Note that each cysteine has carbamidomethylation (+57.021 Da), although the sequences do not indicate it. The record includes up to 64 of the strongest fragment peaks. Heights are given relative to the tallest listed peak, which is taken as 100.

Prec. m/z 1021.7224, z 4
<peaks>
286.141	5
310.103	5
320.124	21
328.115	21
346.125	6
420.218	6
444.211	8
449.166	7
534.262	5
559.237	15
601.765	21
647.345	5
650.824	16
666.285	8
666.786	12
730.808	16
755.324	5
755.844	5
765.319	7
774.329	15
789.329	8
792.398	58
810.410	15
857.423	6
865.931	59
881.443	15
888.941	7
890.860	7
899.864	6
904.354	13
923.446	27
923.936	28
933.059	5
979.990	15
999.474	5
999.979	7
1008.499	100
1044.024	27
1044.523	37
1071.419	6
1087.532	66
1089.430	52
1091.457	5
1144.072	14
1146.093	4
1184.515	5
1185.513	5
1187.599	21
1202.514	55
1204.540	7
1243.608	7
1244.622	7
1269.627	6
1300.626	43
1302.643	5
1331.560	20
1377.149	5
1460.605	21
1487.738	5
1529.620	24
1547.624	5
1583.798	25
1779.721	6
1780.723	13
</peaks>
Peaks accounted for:
  420.218 y4
  534.262 y5 +N
  647.345 y6 +L
  810.410 y7 +Y
  881.443 y8 +A
  1243.608 y11 +PQH
  1300.626 y12 +G
  650.824 y12^2
  1583.798 y15 +PSV
  792.398 y15^2
  865.931 y16^2 +F
  923.446 y17^2 +D
  979.990 y18^2 +L
  1008.499 y19^2 +G
  1044.024 y20^2 +A
  1087.532 y21^2 +S
  1144.072 y22^2 +I
  1187.599 y23^2 +S
  1377.149 y26^2 +ESY
  559.237 b5
  789.329 b7 +TE
  904.354 b8 +D
  1089.430 b10 +GQ
  1202.514 b11 +I
  1331.560 b12 +E
  1460.605 b13 +E
  1547.624 b14 +S
  857.423 y16-NH3^2
  999.979 y19-NH3^2
  1071.419 b10-H2O
  1184.515 b11-H2O
  1529.620 b14-H2O
  1779.721 b16-H2O
  1780.723 b16-NH3
  286.141 int. GLD
  328.115 int. TED-H2O
  346.125 int. TED
  1044.523 y20^2 13C
  1185.513 b11-H2O 13C
  1244.622 y11 13C
Proposed peptide: APMMQTEDGQIEESYSISAGLDFPSVGPQHAYLNSTGR [75%] / PAMMQTEDGQIEESYSISAGLDFPSVGPQHAYLNSTGR [25%]
The order of two neighbouring residues is in doubt.
Neutral mass: 4082.860 Da

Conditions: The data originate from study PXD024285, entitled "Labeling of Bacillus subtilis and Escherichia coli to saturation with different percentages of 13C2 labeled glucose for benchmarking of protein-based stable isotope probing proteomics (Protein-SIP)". Species in the dataset: Escherichia coli and Bacillus subtilis subsp. subtilis 6051-HGW. Sample conditions: strain: K12; material: cells; medium: M9 minimal medium with glucose; treatment: glucose-2-13C labeling; dose: 0% 13C2 glucose (natural abundance). Proteolytic enzyme: trypsin. Fragmentation was carried out by HCD, with Q Exactive Plus as the instrument.